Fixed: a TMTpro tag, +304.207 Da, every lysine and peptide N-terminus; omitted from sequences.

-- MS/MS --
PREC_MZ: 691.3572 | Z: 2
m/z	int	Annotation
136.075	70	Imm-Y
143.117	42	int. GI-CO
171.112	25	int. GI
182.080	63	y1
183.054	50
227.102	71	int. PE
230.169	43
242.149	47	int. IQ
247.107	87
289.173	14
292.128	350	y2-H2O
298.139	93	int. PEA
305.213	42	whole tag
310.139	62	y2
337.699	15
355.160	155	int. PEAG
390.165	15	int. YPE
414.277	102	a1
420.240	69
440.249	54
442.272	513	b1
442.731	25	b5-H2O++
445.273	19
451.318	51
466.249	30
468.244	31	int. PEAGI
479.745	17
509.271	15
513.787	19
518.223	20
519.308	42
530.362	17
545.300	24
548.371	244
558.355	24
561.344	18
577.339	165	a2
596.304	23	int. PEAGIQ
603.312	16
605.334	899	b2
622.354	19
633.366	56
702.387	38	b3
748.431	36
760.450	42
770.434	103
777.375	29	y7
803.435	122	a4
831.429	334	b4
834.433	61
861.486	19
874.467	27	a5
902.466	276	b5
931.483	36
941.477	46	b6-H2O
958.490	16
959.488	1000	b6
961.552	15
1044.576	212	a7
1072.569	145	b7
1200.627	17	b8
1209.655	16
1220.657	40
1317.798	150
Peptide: HYPEAGIQY 0.99
Mods: only the fixed ones; Chemical formula: C58[13C]7H93N13[15N]2O18; Calculated monoisotopic mass: 1380.6999 Da; Matched intensity: 77%; Cleavages seen: 8 of 8; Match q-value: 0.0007; Source protein: NADH dehydrogenase [ubiquinone] 1 alpha subcomplex subunit 10, mitochondrial (Ndufa10, Q99LC3); Taxon: Mus musculus; Precursor neutral mass: 1380.700 Da; Peptide ends: one end was not made by the enzyme; Order not fixed by the main ion series: none

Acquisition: Source species: Mus musculus. Sample conditions: strain: C57BL/6J; genotype: wild type; mixed in run: ages 6, 15, 24 and 30 months. Enzyme: trypsin. For these measurements the instrument was Orbitrap Fusion Lumos.